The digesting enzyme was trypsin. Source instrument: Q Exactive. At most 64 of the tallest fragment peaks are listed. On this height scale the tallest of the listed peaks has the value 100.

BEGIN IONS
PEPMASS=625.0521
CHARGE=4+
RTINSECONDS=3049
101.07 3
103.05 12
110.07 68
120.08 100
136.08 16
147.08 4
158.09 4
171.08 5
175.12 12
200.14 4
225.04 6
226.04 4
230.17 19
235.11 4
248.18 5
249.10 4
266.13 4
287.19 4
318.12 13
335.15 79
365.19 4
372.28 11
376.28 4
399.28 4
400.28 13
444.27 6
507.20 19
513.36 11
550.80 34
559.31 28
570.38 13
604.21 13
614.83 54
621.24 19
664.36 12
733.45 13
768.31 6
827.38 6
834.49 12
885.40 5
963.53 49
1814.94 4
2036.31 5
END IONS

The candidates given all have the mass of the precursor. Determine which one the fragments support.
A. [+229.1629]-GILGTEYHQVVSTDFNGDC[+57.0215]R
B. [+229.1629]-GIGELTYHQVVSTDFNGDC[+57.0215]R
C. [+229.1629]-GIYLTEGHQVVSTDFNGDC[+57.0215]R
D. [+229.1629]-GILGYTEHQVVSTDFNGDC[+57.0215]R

D - [+229.1629]-GILGYTEHQVVSTDFNGDC[+57.0215]R.

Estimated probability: 99%
Interpreted peaks: y1 +R (175.12); y2 +C[+57.0215] (335.15); y4 +GD (507.20); y5 +N (621.24); y6 +F (768.31); b1 +[+229.1629]-G (287.19); b2 +I (400.28); b3 +L (513.36); b4 +G (570.38); b5 +Y (733.45); b6 +T (834.49); b7 +E (963.53); b8++ +H (550.80); b9++ +Q (614.83); b10++ +V (664.36); y1-NH3 (158.09); y2-NH3 (318.12); y5-NH3 (604.21); a2 (372.28); internal-HQ (266.13); internal-HQV (365.19); imm Q (101.07); imm H (110.07); imm F (120.08); imm Y (136.08); intact tag (230.17)